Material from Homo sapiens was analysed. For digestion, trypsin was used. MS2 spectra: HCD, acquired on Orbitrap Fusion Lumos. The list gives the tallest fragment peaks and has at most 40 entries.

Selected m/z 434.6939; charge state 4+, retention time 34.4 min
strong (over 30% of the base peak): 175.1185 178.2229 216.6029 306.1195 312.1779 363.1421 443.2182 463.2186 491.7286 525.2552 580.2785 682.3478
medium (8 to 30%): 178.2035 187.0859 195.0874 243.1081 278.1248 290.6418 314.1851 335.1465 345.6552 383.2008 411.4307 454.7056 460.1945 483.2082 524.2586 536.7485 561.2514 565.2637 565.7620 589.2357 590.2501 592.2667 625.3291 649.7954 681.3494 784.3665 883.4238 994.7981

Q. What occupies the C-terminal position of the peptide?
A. Residue: arginine (R).

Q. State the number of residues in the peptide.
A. Length: 13 residues.

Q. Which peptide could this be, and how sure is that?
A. EGHGPEFC[+57.0215]K[+114.0429]HMHR
Estimated probability: 99%

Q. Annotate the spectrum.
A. [(175.1185, "y1"), (312.1779, "y2"), (443.2182, "y3"), (580.2785, "y4"), (290.6418, "y4++"), (491.7286, "y6++"), (565.2637, "y7++"), (483.2082, "y6-NH3++"), (306.1195, "b3-H2O"), (363.1421, "b4-H2O"), (460.1945, "b5-H2O"), (589.2357, "b6-H2O"), (195.0874, "internal GH"), (565.7620, "y7++ iso1")]

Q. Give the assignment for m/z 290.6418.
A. m/z 290.6418 is due to y4++, that is, the last 4 residues (HMHR), charge 2+.